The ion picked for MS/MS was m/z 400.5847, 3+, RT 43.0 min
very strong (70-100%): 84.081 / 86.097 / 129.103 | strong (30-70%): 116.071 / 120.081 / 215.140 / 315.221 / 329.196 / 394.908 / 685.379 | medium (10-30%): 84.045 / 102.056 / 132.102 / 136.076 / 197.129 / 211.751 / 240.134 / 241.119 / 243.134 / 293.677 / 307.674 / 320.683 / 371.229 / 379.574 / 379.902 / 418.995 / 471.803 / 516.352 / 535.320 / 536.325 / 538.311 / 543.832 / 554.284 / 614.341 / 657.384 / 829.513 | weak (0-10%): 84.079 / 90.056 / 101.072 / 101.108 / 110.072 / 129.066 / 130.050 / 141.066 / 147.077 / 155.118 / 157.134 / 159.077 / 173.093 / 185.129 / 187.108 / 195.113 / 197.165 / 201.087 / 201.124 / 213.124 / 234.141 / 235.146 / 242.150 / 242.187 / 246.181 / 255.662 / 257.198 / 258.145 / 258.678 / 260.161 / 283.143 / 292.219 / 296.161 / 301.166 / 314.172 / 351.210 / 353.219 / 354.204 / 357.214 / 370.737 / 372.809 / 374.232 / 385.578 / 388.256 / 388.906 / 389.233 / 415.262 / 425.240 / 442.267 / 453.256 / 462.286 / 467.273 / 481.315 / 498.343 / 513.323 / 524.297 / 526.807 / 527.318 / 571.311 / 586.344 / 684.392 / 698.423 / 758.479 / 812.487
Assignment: KEIAELKKQL - 0.99
PTMs: none | Chemical formula: C54H98N14O16 | Theoretical neutral mass: 1198.7285 Da | Mass error: +3.1 ppm | Intensity explained: 47% | Bonds covered: 9 of 9 | Organism: Homo sapiens
Annotated peaks: 84.08 = immonium K-NH3, 86.10 = immonium L/I, 394.91 = prec-NH3 3+, 315.22 = y5 2+, 132.10 = y1, 84.05 = immonium E-H2O, 102.06 = immonium E, 516.35 = y4, 243.13 = y2-NH3, 536.33 = y9 2+, 371.23 = b3, 240.13 = b2-H2O, 829.51 = y7, 241.12 = b2-NH3, 554.28 = b5-NH3, 471.80 = y8 2+, 415.26 = y7 2+, 388.26 = y3, 101.07 = immonium Q, 213.12 = b4-NH3 2+, 571.31 = b5, 242.15 = y2-H2O, 527.32 = y9-H2O 2+, 442.27 = b4, 353.22 = b3-H2O, 258.15 = b2, 314.17 = int EIA, 354.20 = b3-NH3, 812.49 = b7, 425.24 = b4-NH3, 498.34 = y4-H2O, 462.29 = b8-NH3 2+, 296.16 = int EIA-H2O, 260.16 = y2, 758.48 = y6, 370.74 = y6-H2O 2+, 684.39 = b6, 101.11 = a1, 258.68 = y4 2+

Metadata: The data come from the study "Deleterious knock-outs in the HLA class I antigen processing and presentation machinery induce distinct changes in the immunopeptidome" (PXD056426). This one is from Homo sapiens. The study examines how knocking out single genes of the HLA class I antigen processing and presentation machinery (B2M, TAP1, TAP2, TAPBP, IRF2, PDIA3, ERAP1, GANAB, SPPL3, CANX, CALR) in isogenic HAP1 cells changes the presented immunopeptidome compared with wild type cells. Three biological replicates per clone were immunoprecipitated for HLA-I peptides and measured by DDA and DIA, alongside shotgun proteomics. Experimental condition: strain: HAP1; material: cultured cells; extract: HLA class I immunopeptides (W6/32 immunoprecipitation). Take into account that no protease digestion was applied to these peptides. Precursors were fragmented using HCD; instrument: Q Exactive HF.